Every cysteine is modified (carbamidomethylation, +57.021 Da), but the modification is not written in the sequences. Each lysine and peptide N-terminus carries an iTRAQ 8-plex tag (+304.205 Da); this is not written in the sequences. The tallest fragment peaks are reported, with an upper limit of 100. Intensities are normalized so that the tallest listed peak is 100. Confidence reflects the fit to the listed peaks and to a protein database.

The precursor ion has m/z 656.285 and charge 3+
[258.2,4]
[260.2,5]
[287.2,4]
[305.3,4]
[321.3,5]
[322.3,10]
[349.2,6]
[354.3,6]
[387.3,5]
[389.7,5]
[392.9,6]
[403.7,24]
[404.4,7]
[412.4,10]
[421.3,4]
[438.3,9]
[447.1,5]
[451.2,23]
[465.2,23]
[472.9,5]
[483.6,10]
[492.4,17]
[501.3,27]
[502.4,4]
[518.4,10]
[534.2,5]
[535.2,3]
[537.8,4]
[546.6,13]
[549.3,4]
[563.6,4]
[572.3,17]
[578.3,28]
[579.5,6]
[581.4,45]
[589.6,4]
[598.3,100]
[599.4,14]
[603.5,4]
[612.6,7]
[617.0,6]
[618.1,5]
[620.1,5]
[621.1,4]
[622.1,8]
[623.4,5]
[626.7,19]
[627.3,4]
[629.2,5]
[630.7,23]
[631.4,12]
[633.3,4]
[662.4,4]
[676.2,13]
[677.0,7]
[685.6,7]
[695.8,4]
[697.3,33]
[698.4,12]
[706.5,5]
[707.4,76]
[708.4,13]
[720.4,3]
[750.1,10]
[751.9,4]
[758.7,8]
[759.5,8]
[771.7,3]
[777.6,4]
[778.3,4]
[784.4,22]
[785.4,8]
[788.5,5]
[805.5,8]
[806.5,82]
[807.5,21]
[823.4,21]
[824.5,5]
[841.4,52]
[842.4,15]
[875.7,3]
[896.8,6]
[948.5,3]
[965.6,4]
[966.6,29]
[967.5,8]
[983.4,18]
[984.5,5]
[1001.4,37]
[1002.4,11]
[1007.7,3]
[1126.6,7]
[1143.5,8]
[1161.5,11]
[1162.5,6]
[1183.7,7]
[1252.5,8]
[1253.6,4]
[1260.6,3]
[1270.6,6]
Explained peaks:
451.2	y3+ +EM(+15.99)R
598.3	y4+ +M(+15.99)
697.3	y5+ +V
784.4	y6+ +S
392.9	y6++
841.4	y7+ +G
421.3	y7++
1001.4	y8+ +C
501.3	y8++
1161.5	y9+ +C
581.4	y9++
1260.6	y10+ +V
630.7	y10++
751.9	y12++ +IE
465.2	b1+ +C
578.3	b2+ +I
707.4	b3+ +E
806.5	b4+ +V
966.6	b5+ +C
1126.6	b6+ +C
1183.7	b7+ +G
1270.6	b8+ +S
823.4	b11++ +VM(+15.99)E
412.4	y7-H2O++
983.4	y8-H2O+
492.4	y8-H2O++
1143.5	y9-H2O+
572.3	y9-H2O++
788.5	b4-H2O+
948.5	b5-H2O+
750.1	b10-H2O++
579.5	b2+ 13C
599.4	y4+ 13C
698.4	y5+ 13C
708.4	b3+ 13C
785.4	y6+ 13C
807.5	b4+ 13C
842.4	y7+ 13C
967.5	b5+ 13C
984.5	y8-H2O+ 13C
1002.4	y8+ 13C
1162.5	y9+ 13C
Best hit: CIEVCCGSVM(+15.99)EM(+15.99)R
ID confidence: 99%
Not ruled out: -
Mods: oxidation on M10 and oxidation on M12 | Formula: C69[13C]7H131N22[15N]O27S5 | Matched intensity: 71% | Observed mass: 1965.833 Da | Order taken from the database: M12-R13

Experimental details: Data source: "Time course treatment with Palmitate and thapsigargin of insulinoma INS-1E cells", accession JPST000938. Origin (species): Rattus rattus. Recorded for this sample: material: INS-1E insulinoma cells; strain: INS-1E. The digest was prepared with trypsin. Data were collected with CID fragmentation on LTQ Orbitrap Velos. Fragment masses are of low resolution, good to about 0.5 m/z.